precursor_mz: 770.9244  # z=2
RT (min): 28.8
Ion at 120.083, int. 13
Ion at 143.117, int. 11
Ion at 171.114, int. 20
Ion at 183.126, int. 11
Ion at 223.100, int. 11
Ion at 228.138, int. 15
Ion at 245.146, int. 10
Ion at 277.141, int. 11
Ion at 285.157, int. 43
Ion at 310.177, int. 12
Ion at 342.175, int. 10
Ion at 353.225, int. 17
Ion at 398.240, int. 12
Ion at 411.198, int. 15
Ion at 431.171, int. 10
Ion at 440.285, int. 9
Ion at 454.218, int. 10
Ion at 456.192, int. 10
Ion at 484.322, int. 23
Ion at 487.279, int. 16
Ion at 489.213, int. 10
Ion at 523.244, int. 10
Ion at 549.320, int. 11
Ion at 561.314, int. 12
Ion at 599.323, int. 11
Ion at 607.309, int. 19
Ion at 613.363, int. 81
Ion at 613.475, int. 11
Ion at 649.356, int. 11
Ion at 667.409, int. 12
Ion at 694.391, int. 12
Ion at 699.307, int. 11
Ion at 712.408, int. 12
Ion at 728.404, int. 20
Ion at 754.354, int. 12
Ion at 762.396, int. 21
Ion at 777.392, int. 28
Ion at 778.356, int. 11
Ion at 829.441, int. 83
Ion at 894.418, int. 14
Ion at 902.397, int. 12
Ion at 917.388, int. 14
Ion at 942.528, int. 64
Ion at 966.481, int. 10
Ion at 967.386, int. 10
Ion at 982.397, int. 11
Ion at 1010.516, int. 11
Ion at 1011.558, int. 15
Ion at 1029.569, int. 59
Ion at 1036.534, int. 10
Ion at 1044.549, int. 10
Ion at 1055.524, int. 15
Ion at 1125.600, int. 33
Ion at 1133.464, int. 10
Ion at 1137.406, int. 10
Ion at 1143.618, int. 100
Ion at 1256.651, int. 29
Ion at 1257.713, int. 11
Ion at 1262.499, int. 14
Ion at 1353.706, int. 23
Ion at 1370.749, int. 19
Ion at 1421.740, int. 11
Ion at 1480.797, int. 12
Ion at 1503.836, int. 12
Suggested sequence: AVNLNSITDPVLRE
Probability: 0.99
Modified residues: none; Formula: C66H113N19O23; Calculated mass: 1539.8257 Da; Bonds covered: 8 of 13; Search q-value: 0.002; Protein match: Lipopolysaccharide-responsive and beige-like anchor protein (LRBA, P50851); Location: 2452-2465; Observed mass: 1539.834 Da; Residues whose order the peaks leave open: A1-V2, P10-E14
Explained peaks:
| m/z | ion |
|---|---|
| 143.12 | a2 |
| 171.11 | b2 |
| 228.14 | NL internal |
| 285.16 | b3 |
| 342.18 | NLN internal |
| 398.24 | b4 |
| 599.32 | b6 |
| 613.36 | y5 |
| 694.39 | b7-H2O |
| 712.41 | b7 |
| 728.40 | y6 |
| 762.40 | prec-NH3²⁺ |
| 829.44 | y7 |
| 942.53 | y8 |
| 1011.56 | y9-H2O |
| 1029.57 | y9 |
| 1125.60 | y10-H2O |
| 1143.62 | y10 |
| 1256.65 | y11 |
| 1353.71 | y12-NH3 |
| 1370.75 | y12 |

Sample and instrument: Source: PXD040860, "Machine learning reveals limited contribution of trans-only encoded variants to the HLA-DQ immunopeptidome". The sample was sourced from Homo sapiens. Sample conditions: run type: fraction series; strain: IHW09063; material: HLA-homozygous B lymphoblastoid cells; medium: RPMI with 15% fetal bovine serum and sodium pyruvate; extract: HLA-DQ-bound peptides (SPVL3 antibody affinity eluate); fraction: RP-HPLC fraction 22. The samples were not digested with a protease. Instrument used: TripleTOF 5600.